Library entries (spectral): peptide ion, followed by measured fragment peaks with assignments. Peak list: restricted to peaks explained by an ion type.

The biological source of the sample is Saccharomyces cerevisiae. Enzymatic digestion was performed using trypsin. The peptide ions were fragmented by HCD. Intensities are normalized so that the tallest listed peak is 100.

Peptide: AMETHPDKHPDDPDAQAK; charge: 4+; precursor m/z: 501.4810
104.054 20 M immonium
110.072 100 H immonium
129.104 38 y1-18
130.088 13 y1-17
147.114 17 y1
175.091 57 a2
218.151 23 y2
328.117 20 int PDD
417.247 18 y4
478.242 14 int HPDK
478.726 42 y9(2+)
600.936 15 y16(3+)
629.331 69 y6
644.631 19 y17(3+)
717.343 35 y13(2+)
717.840 35 y13(2+) 13C
744.352 25 y7
859.381 24 y8
956.440 29 y9
Chance of being right: 0.99